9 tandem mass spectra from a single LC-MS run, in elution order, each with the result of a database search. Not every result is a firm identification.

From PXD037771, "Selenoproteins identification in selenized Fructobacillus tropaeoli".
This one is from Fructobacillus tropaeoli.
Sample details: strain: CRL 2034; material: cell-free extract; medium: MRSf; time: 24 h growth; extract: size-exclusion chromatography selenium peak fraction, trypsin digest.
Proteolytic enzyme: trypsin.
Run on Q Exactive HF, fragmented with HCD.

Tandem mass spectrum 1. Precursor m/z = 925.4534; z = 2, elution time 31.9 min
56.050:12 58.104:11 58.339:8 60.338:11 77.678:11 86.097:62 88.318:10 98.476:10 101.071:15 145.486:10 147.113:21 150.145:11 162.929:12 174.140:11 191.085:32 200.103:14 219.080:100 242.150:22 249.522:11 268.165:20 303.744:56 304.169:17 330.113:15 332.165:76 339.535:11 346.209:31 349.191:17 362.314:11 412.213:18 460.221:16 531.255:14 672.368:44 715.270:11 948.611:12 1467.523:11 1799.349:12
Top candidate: M[Oxidation]ALQAQTTGQMPTQAQK selected as M+1
Estimated probability: 0.90
Peak labels: imm L/I at 86.097, imm Q at 101.071, y1 at 147.113, a2 at 191.085, QA internal at 200.103, b2 at 219.080, LQ internal at 242.150, b3-CH4SO at 268.165, a3 at 304.169, b3 at 332.165, y3 at 346.209, b4 at 460.221, b5 at 531.255, y6 at 672.368

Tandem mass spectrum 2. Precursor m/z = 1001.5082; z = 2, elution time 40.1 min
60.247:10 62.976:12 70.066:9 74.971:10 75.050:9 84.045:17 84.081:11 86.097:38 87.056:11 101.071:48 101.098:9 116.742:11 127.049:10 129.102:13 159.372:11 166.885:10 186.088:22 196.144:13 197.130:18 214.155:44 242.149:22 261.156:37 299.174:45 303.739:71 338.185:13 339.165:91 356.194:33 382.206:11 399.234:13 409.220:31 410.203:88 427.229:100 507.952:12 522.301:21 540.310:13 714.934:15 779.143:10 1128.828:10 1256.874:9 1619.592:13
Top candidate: QINALPNMSDADKATAVNK selected as M+1
Estimated probability: 0.90
Peak labels: imm P at 70.066, imm Q-NH3 at 84.045, imm K-NH3 at 84.081, imm L/I at 86.097, imm N at 87.056, a1 at 101.071, y1-H2O at 129.102, NA internal at 186.088, a2 at 214.155, b2 at 242.149, y2 at 261.156, INA internal at 299.174, b3-H2O at 338.185, b3-NH3 at 339.165, b3 at 356.194, a4 at 399.234, b4-H2O at 409.220, b4-NH3 at 410.203, b4 at 427.229, b5-H2O at 522.301, b5 at 540.310

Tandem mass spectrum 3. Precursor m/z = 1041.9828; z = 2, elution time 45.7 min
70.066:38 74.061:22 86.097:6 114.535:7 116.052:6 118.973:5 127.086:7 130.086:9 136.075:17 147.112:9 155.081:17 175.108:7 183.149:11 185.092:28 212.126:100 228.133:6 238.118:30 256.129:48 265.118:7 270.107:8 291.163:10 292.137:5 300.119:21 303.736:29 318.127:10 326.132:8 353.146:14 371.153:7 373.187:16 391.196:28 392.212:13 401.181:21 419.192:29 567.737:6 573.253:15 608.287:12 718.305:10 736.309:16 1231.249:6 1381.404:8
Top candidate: TTDPGTYPITYTYTDTSGK selected as M+1
Estimated probability: 0.90
Peak labels: imm P at 70.066, a1 at 74.061, imm L/I at 86.097, y1-NH3 at 130.086, imm Y at 136.075, y1 at 147.112, a2 at 175.108, b2-H2O at 185.092, PGT-H2O internal at 238.118, PGT internal at 256.129, DPG internal at 270.107, y3 at 291.163, b3-H2O at 300.119, b3 at 318.127, TDPG internal at 371.153, y4 at 392.212, PGTY internal at 419.192, b6 at 573.253, y6 at 608.287, b7-H2O at 718.305, b7 at 736.309

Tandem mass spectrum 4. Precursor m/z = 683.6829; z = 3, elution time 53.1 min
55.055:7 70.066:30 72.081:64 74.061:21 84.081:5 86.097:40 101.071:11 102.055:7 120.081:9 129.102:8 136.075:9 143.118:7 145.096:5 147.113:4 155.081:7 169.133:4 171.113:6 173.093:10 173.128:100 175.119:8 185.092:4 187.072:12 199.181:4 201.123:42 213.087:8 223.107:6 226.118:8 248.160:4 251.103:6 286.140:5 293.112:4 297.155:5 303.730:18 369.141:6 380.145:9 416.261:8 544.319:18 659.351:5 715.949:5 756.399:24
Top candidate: TVSYEIAAATAVDPN[Deamidated]QGALR selected as M+1
Estimated probability: 0.30
Peak labels: imm P at 70.066, imm V at 72.081, a1 at 74.061, imm L/I at 86.097, imm Q at 101.071, imm E at 102.055, imm Y at 136.075, AV-CO internal at 143.118, AT-CO internal at 145.096, AT-H2O internal at 155.081, AV internal at 171.113, AT internal at 173.093, a2 at 173.128, y1 at 175.119, DP-CO internal at 185.092, b2 at 201.123, DP internal at 213.087, SY-CO internal at 223.107, SY internal at 251.103, AVD internal at 286.140, YE internal at 293.112, SYE internal at 380.145, y4 at 416.261, y5 at 544.319, y6 at 659.351, y7 at 756.399

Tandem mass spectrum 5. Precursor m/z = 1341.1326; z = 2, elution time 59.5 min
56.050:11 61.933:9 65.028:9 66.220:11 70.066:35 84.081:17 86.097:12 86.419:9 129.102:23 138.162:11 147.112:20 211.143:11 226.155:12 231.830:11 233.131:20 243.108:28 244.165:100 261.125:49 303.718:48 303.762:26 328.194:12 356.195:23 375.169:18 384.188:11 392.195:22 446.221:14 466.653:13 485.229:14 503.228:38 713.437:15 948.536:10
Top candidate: M[Oxidation]LNQLEMPNSGLVEVDGYDISDPK selected as M+1
Estimated probability: 0.90
Peak labels: imm P at 70.066, imm K-NH3 at 84.081, imm L/I at 86.097, y1-H2O at 129.102, y1 at 147.112, y2-H2O at 226.155, a2 at 233.131, NQ internal at 243.108, y2 at 244.165, b2 at 261.125, b3 at 375.169, y4 at 446.221, b4 at 503.228

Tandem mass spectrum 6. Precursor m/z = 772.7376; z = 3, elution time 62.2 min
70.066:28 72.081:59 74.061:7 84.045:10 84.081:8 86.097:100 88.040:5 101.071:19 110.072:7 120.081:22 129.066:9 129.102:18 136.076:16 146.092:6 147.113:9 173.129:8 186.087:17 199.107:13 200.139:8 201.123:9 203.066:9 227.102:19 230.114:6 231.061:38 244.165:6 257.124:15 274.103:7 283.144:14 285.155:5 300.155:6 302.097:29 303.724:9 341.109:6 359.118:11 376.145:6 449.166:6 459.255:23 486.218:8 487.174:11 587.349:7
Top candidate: DDAGQVFDADLAIVAAGVKPNTK selected as M+1
Estimated probability: 0.80
Peak labels: imm P at 70.066, imm V at 72.081, y1++ at 74.061, imm Q-NH3 at 84.045, imm K-NH3 at 84.081, imm L/I at 86.097, a1 at 88.040, imm Q at 101.071, imm F at 120.081, AG internal at 129.066, y1-H2O at 129.102, y1 at 147.113, GQ internal at 186.087, a2 at 203.066, b2 at 231.061, AGQ internal at 257.124, a3 at 274.103, GQV internal at 285.155, ADL internal at 300.155, b3 at 302.097, b4-H2O at 341.109, b4 at 359.118, FDAD internal at 449.166, y4 at 459.255, b5 at 487.174, y5 at 587.349

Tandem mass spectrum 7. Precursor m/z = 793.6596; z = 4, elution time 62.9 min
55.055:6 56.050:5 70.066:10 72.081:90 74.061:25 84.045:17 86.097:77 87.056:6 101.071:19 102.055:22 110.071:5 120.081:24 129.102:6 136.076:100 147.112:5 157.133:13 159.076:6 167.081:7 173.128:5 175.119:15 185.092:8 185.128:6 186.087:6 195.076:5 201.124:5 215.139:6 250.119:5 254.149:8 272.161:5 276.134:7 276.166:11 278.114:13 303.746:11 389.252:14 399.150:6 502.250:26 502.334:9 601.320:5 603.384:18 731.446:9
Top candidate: GTIVHFKPDADIFQETTVYNYQTLLTR selected as M+1
Estimated probability: 0.85
Peak labels: imm P at 70.066, imm V at 72.081, imm T at 74.061, imm E-H2O at 84.045, imm L/I at 86.097, imm N at 87.056, imm Q at 101.071, imm E at 102.055, imm H at 110.071, imm F at 120.081, imm Y at 136.076, b2 at 159.076, TV-CO internal at 173.128, y1 at 175.119, TV internal at 201.124, TI internal at 215.139, YN-CO internal at 250.119, b3-H2O at 254.149, b3 at 272.161, FQ internal at 276.134, y2 at 276.166, YN internal at 278.114, y3 at 389.252, PDAD internal at 399.150, y4 at 502.334, y5 at 603.384, y6 at 731.446

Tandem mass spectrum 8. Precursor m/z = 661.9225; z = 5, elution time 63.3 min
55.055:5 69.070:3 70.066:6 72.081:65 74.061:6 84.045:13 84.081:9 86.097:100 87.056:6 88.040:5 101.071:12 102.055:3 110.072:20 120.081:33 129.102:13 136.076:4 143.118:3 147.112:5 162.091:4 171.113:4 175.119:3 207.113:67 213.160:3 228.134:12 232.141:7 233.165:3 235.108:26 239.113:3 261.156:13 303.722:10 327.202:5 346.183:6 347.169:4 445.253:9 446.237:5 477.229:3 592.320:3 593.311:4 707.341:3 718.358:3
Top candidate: SFIGGNTHTHVENGITVHDFGAHIFHTDNK selected as M+3
Estimated probability: 0.55
Peak labels: imm V at 72.081, y1++ at 74.061, imm E-H2O at 84.045, imm K-NH3 at 84.081, imm L/I at 86.097, imm N at 87.056, imm D at 88.040, imm E at 102.055, imm H at 110.072, imm F at 120.081, y1-H2O at 129.102, IG-CO internal at 143.118, y1 at 147.112, IG internal at 171.113, a2 at 207.113, IGG internal at 228.134, b2 at 235.108, TH internal at 239.113, y2 at 261.156, y4 at 477.229

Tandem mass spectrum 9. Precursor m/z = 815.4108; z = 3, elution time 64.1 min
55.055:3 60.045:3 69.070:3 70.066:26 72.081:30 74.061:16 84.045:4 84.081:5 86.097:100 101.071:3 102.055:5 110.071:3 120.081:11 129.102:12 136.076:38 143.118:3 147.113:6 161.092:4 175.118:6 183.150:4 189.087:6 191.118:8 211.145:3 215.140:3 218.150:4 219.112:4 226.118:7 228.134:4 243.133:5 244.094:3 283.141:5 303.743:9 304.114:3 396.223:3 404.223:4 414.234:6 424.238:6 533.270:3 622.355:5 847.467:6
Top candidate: TSDAENLLETSTYGLPQGSLFAK selected as M+2
Estimated probability: 0.60
Peak labels: imm S at 60.045, imm P at 70.066, y1++ at 74.061, imm E-H2O at 84.045, imm K-NH3 at 84.081, imm L/I at 86.097, imm Q at 101.071, imm E at 102.055, imm F at 120.081, y1-H2O at 129.102, imm Y at 136.076, y1 at 147.113, a2 at 161.092, LP-CO internal at 183.150, b2 at 189.087, FA-CO internal at 191.118, LP internal at 211.145, LE-CO internal at 215.140, y2 at 218.150, FA internal at 219.112, PQ internal at 226.118, NL internal at 228.134, LE internal at 243.133, EN internal at 244.094, PQG internal at 283.141, b3 at 304.114, GLPQ internal at 396.223, y8++ at 424.238, y6 at 622.355, y8 at 847.467